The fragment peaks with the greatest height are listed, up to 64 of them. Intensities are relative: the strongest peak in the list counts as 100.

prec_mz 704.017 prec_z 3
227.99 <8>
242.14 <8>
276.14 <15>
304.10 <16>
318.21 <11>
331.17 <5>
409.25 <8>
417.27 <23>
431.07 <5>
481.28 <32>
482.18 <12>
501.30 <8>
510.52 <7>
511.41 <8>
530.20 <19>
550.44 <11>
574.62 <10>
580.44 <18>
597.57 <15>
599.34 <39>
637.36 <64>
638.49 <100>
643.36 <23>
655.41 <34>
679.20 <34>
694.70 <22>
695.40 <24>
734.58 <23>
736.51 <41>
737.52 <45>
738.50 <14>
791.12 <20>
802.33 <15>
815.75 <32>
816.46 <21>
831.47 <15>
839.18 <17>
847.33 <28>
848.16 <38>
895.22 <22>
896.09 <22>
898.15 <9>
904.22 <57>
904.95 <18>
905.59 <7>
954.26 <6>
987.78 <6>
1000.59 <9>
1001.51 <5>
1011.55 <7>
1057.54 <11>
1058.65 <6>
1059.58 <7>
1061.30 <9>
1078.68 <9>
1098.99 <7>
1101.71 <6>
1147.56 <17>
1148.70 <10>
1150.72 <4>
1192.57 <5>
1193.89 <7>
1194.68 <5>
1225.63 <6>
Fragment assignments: 318.21 -> y3 +NGK, 481.28 -> y4 +Y, 580.44 -> y5 +V, 637.36 -> y6 +G, 736.51 -> y7 +V, 1011.55 -> y10 +GSM, 734.58 -> y14^2, 791.12 -> y15^2 +L, 847.33 -> y16^2 +I, 904.22 -> y17^2 +I, 304.10 -> b2 +[Carbamidomethyl]-DM, 417.27 -> b3 +I, 530.20 -> b4 +I, 643.36 -> b5 +L, 1000.59 -> b8 +PEM, 550.44 -> b9^2 +V, 737.52 -> b13^2, 815.75 -> b15^2 +GV, 895.22 -> y17-18^2, 1225.63 -> b11-18, 679.20 -> b12-18^2, 276.14 -> a2, 482.18 -> y4 iso1, 1001.51 -> b8 iso1
Shortlist:
1. [Carbamidomethyl]-DMIILPEMVGSMVGVYNGK	60%
2. DM[Carbamidomethyl]IILPEMVGSMVGVYNGK	10%
Localization is not certain.
Precursor neutral mass: 2109.029 Da

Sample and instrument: Species in the dataset: Homo sapiens and Mus musculus. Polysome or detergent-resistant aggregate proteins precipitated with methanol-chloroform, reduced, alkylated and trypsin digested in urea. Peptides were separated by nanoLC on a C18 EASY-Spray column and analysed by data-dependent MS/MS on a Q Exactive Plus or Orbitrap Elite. The sample: method: CID, ion trap MS/MS peak list (MaxQuant). Enzymatic digestion was performed using trypsin. Fragment tolerance: 0.5 m/z.